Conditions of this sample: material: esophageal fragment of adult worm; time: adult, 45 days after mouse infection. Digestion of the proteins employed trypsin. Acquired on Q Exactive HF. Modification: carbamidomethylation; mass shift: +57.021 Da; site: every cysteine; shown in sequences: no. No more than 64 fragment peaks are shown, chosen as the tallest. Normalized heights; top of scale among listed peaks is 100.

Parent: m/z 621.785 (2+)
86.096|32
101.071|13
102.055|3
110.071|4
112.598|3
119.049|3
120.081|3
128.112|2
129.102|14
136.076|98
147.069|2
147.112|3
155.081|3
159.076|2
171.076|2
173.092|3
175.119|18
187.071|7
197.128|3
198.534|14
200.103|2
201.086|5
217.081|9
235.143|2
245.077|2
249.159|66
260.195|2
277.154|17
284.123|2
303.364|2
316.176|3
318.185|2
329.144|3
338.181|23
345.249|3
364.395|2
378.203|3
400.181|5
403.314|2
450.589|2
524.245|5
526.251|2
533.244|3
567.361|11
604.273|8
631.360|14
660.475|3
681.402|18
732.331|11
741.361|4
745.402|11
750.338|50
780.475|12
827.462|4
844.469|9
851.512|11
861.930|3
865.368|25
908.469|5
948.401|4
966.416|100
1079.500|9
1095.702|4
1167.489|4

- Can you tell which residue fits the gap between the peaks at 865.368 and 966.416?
  Subtraction gives 101.048, which matches the residue mass of threonine (T) (101.048).

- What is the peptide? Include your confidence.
  1) YLTDEPGEYR (almost certain, 99%)

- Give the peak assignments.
  y1 175.119
y2 338.181
y4 524.245
y6 750.338
y7 865.368
y8 966.416
y9 1079.500
b2 277.154
b3 378.203
y6-H2O 732.331
y8-H2O 948.401
a2 249.159
internal-PG 155.081
internal-GE-CO 159.076
internal-GE 187.071
internal-TD 217.081
internal-DE 245.077
internal-EPG 284.123
immonium L/I 86.096
immonium E 102.055
immonium Y 136.076
Probable second peptide in the scan: AEQAVNPLVM[+15.9949]R (2+, m/z 622.33): b2 201.086, b3 329.144, b4 400.181, y5 631.360, y6 745.402, y7 844.469